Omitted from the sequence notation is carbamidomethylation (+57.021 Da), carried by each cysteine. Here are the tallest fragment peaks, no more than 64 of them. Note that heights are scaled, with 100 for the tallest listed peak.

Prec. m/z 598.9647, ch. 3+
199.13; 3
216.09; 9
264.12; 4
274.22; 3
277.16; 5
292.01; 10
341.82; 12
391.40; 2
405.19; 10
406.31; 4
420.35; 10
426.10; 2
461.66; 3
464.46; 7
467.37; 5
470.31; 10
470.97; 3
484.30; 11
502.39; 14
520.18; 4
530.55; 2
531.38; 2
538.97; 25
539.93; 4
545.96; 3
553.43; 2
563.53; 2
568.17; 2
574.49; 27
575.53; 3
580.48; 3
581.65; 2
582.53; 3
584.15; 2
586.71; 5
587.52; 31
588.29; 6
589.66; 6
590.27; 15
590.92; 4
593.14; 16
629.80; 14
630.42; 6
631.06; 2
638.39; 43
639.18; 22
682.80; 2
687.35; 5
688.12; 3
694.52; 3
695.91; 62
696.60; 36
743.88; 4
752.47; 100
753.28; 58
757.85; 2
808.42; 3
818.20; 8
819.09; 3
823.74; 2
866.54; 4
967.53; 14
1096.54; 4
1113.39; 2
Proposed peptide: CMIDQAHQEER[Label:13C(6)]PIR[Label:13C(6)], 99%
PTMs: a heavy SILAC label on R11 and a heavy SILAC label on R14; Intensity explained: 53%; Source protein: Eukaryotic translation initiation factor 3 subunit K (Eif3k, Q9DBZ5); Protein positions: 87-100; Species: Mus musculus; Stretches of unproven order: Q8-E9, P12-R14
What each peak is:
y12 2+: 752.47
y11 2+: 695.91
y10 2+: 638.39
y9 2+: 574.49
y8 2+: 538.97
parent-H2O 3+: 593.14
y10-NH3 2+ or y10-H2O 2+: 629.80
y12 3+ or b4-H2O: 502.39
y5 2+: 341.82
b2: 292.01
b3: 405.19
y7 2+: 470.31
y13 2+: 818.20
b4: 520.18
a2: 264.12
y3: 391.40
b9: 1113.39
y4: 553.43

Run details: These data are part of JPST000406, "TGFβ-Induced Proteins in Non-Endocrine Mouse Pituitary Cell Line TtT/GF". The sample was obtained from Mus musculus. The study asks which proteins are induced by TGFβ in the mouse pituitary cell line TtT/GF, which has folliculostellate and pericyte-like properties. SILAC was used: vehicle-treated cells in light medium were mixed with heavy-labelled cells treated with TGFβ or with the TGFβ receptor I inhibitor SB431542, in three experiments, with fractionated samples measured twice. Sample details: strain: TtT/GF; material: cultured cells; silac mix: vehicle (light) and TGFβ (heavy); fraction: fraction 9. The proteins had been digested by trypsin. The mass spectrometer used for acquisition was LTQ Orbitrap. Fragments were measured at unit resolution, so match them within 0.5 m/z.